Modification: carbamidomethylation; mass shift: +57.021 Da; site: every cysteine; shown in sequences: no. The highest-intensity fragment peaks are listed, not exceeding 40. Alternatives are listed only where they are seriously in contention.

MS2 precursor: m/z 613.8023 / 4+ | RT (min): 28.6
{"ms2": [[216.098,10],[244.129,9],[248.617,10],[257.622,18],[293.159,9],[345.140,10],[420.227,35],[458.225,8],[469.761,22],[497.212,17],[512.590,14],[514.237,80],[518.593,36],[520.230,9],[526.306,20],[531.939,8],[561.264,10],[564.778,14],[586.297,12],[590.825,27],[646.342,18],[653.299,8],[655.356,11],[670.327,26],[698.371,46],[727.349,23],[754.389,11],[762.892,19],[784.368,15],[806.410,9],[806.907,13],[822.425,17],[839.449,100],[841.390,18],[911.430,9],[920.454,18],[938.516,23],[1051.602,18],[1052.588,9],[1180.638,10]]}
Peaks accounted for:
y6 586.297
y8 +PR 839.449
y8^2+ 420.227
y9 +V 938.516
y9^2+ 469.761
y10 +L 1051.602
y10^2+ 526.306
y11 +E 1180.638
y11^2+ 590.825
y13^2+ +SQ 698.371
y14^2+ +E 762.892
y15^2+ +S 806.410
y19^2+ 920.454
b4 514.237
b4^2+ 257.622
b6 +VG 670.327
b7 +G 727.349
b8 +G 784.368
b9 +G 841.390
y2-17 244.129
y8-17 822.425
y12-17^2+ 646.342
b4-17 497.212
b4-18^2+ 248.617
b6-17 653.299
b11-18^2+ 520.230
int. SQ 216.098
int. ESQ 345.140
int. SQEL 458.225
y15^2+ M+1 806.907
Candidate: QRNDVGGGGSESQELVPRPGGNNK - 98%
PTMs: none
Chemical formula: C98H162N36O38
Source protein: Smad nuclear-interacting protein 1 (SNIP1, Q8TAD8)
Protein positions: 191-214

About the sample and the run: Taxonomy: Homo sapiens. The peptides come from proteins digested with trypsin. Method used for fragmentation: HCD.